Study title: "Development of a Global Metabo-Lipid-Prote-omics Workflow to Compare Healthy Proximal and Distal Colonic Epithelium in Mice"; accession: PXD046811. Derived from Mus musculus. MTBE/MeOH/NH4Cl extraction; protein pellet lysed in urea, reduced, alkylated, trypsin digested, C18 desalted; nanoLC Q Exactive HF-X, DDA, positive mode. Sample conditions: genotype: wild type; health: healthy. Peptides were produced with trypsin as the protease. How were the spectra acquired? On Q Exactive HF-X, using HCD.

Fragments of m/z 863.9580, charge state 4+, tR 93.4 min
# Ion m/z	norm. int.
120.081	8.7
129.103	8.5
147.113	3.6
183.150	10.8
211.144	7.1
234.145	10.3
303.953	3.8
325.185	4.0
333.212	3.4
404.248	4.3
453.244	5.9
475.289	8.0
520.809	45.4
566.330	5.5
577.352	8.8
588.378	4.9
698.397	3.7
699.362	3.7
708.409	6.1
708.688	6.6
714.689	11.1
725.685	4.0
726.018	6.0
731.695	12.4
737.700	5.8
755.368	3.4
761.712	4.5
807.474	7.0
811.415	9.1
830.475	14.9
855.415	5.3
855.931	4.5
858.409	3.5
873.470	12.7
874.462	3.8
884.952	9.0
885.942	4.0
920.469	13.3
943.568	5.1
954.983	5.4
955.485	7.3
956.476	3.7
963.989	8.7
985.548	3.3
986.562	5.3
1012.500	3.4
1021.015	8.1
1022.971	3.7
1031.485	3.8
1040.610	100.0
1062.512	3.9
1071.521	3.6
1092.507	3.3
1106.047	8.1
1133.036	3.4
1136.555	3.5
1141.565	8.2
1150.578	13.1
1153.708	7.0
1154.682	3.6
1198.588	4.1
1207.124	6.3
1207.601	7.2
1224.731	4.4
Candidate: VLKEVESVTPEHC(+57.02)IFASNTSALPINQIAAVSK (secure)
Modifications: carbamidomethylation on C13; Calculated monoisotopic mass: 3451.8021 Da; Precursor mass error: +0.2 ppm; Matched intensity: 75%; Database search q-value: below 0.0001; Protein match: Trifunctional enzyme subunit alpha, mitochondrial (Hadha, Q8BMS1); Position in protein: 458-489; Species: Mus musculus; Precursor neutral mass: 3451.803 Da
Fragment annotation:
| m/z | ion |
|---|---|
| 147.113 | y1 |
| 234.145 | y2 |
| 333.212 | y3 |
| 404.248 | y4 |
| 475.289 | y5 |
| 588.378 | y6 |
| 830.475 | y8 |
| 943.568 | y9 |
| 1040.610 | y10 |
| 520.809 | y10++ |
| 1153.708 | y11 |
| 577.352 | y11++ |
| 1224.731 | y12 |
| 698.397 | b6 |
| 985.548 | b9 |
| 811.415 | b14++ |
| 884.952 | b15++ |
| 920.469 | b16++ |
| 963.989 | b17++ |
| 1021.015 | b18++ |
| 1071.521 | b19++ |
| 714.689 | b19+++ |
| 1150.578 | b21++ |
| 1207.124 | b22++ |
| 129.103 | y1-H2O |
| 954.983 | b17-H2O++ |
| 955.485 | b17-NH3++ |
| 1012.500 | b18-NH3++ |
| 1062.512 | b19-H2O++ |
| 1106.047 | b20-H2O++ |
| 1141.565 | b21-H2O++ |
| 1198.588 | b22-NH3++ |
| 183.150 | int. LP-CO |
| 211.144 | int. LP |
| 325.185 | int. PIN |
| 453.244 | int. PINQ |
| 566.330 | int. PINQI |
| 120.081 | imm F |